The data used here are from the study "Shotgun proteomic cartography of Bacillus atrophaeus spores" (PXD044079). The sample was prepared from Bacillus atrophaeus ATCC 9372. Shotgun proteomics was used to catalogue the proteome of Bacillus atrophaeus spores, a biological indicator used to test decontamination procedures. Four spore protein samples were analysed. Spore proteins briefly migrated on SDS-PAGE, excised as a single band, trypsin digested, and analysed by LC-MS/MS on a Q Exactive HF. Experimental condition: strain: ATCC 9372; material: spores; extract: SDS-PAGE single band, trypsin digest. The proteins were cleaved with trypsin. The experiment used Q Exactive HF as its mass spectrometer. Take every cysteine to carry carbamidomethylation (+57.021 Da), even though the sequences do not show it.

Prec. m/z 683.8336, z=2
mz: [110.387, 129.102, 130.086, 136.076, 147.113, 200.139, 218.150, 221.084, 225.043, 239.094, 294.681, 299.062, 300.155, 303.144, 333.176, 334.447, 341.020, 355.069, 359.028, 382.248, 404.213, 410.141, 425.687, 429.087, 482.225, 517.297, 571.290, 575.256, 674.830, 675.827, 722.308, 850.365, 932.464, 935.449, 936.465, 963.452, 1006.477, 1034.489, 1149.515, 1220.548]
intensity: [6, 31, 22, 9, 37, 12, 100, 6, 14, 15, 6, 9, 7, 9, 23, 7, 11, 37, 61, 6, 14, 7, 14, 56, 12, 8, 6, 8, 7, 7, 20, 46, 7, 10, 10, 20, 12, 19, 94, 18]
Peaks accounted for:
218.150 → y2
1149.515 → b10
850.365 → b7
147.113 → y1
129.102 → y1-18
333.176 → y3
130.086 → y1-17
722.308 → b6
963.452 → b8
1034.489 → b9
1220.548 → b11
404.213 → y4
425.687 → b7^2+
200.139 → y2-18
482.225 → b8^2+
303.144 → b2-17
136.076 → Imm-Y
575.256 → b10^2+
517.297 → y5
932.464 → y9
300.155 → int(LAD)
674.830 → parent-18^2+
Call: YRDASEQLADAK (0.99)
Chemical formula: C57H91N17O22
Mass error: +0.1 ppm
Intensity explained: 65%
Backbone bonds with an ion: 7 of 11
Protein: Peptide chain release factor 1 (prfA, A0ABM5M258)
Neutral mass: 1365.653 Da